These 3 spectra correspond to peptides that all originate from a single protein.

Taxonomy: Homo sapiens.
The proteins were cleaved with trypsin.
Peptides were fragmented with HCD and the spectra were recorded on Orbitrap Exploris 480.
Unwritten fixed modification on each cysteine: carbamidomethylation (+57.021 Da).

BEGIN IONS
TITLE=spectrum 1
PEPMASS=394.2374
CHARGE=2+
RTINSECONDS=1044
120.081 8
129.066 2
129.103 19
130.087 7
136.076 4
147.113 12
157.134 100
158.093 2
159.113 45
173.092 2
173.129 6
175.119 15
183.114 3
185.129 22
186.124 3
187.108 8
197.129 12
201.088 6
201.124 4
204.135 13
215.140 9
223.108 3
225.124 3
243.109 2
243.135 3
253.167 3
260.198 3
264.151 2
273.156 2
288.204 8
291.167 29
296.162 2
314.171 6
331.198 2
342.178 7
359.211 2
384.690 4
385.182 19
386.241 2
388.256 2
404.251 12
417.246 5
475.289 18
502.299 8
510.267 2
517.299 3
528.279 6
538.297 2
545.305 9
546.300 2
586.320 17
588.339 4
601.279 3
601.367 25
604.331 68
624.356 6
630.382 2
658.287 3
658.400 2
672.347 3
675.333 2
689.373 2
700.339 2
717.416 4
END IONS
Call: SVVNQLK
Conf.: 0.99
Peak annotations:
y1-H2O: 129.103
y1-NH3: 130.087
y1: 147.113
a2: 159.113
b2: 187.108
y2: 260.198
y3: 388.256
y4: 502.299
b5-H2O: 510.267
b5: 528.279
y5: 601.367
Likely co-fragmented peptide: AIEALSGK (2+, m/z 394.73): b2 185.129, y2 204.135, y3 291.167, b3 314.171, y4 404.251, y5 475.289, y6 604.331, y7 717.416

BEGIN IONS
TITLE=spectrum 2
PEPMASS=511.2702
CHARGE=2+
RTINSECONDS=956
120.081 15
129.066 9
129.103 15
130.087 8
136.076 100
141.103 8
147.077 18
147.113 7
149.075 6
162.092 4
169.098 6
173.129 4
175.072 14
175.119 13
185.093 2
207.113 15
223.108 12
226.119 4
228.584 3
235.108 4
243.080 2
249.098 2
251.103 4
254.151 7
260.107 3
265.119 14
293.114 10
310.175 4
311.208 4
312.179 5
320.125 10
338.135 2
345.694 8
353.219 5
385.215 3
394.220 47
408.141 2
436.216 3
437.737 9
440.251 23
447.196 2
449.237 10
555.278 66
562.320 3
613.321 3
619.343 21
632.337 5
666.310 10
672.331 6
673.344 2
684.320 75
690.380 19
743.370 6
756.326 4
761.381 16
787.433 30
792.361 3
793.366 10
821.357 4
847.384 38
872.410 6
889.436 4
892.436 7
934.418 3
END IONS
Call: FSPAGLHHR
Conf.: 0.99
Peak annotations:
F immonium: 120.081
y1: 175.119
a2: 207.113
internal-PAG: 226.119
b2: 235.108
y5²⁺: 310.175
y2: 312.179
y6²⁺: 345.694
y7²⁺: 394.220
y8²⁺: 437.737
y3: 449.237
y4: 562.320
internal-PAGLHH: 613.321
y5: 619.343
y6: 690.380
y7: 787.433

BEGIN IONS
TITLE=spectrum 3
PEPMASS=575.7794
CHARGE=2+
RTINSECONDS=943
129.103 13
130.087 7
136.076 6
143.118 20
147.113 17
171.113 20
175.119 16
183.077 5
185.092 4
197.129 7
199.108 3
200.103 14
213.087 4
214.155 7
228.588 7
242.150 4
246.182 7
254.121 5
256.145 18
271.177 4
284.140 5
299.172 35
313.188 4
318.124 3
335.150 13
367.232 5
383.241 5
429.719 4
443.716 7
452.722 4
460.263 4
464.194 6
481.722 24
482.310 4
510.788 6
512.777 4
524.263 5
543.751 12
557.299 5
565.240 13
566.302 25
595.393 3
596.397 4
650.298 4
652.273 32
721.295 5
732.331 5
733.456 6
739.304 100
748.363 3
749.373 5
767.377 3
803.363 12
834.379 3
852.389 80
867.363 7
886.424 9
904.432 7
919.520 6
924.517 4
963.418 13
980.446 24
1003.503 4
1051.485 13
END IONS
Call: VAQLSSTECR
Conf.: 0.99
Peak annotations:
a2: 143.118
b2: 171.113
y1: 175.119
internal-AQ: 200.103
internal-QL-CO: 214.155
internal-QL: 242.150
a3: 271.177
b3: 299.172
internal-AQL: 313.188
y2-NH3: 318.124
y2: 335.150
y3: 464.194
y8-H2O²⁺: 481.722
y4: 565.240
y5: 652.273
y6-H2O: 721.295
y6: 739.304
y7-H2O: 834.379
y7: 852.389
y8-NH3: 963.418
y8: 980.446
y9: 1051.485

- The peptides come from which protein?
  Centrosome-associated protein 350 (CEP350, Q5VT06).